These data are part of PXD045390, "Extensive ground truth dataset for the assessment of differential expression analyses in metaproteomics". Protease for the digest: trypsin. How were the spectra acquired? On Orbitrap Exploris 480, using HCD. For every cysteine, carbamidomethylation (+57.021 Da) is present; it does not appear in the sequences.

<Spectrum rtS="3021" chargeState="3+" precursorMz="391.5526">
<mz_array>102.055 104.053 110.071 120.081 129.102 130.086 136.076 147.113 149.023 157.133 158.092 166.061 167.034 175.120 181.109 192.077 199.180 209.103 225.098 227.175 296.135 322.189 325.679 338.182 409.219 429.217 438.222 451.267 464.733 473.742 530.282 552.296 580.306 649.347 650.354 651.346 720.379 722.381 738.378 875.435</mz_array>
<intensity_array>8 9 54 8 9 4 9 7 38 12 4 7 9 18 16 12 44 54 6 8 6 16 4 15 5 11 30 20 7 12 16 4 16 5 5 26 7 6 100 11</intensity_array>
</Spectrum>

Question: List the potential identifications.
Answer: LLAHSAELYR
Confidence: confident, 99%

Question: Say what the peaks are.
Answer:
m/z 175.120: y1
m/z 338.182: y2
m/z 451.267: y3
m/z 580.306: y4
m/z 651.346: y5
m/z 738.378: y6
m/z 875.435: y7
m/z 438.222: y7^2+
m/z 473.742: y8^2+
m/z 530.282: y9^2+
m/z 227.175: b2
m/z 722.381: b7
m/z 158.092: y1-NH3
m/z 429.217: y7-H2O^2+
m/z 464.733: y8-H2O^2+
m/z 199.180: a2
m/z 181.109: internal-AH-CO
m/z 209.103: internal-AH
m/z 225.098: internal-HS
m/z 296.135: internal-AHS
m/z 322.189: internal-LAH
m/z 409.219: internal-LAHS
m/z 102.055: imm E
m/z 110.071: imm H
m/z 136.076: imm Y

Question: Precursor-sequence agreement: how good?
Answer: The calculated m/z is 391.5523, so the error is +0.9 ppm.

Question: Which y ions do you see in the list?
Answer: y1, y2, y3, y4, y5, y6, y7, y8 and y9.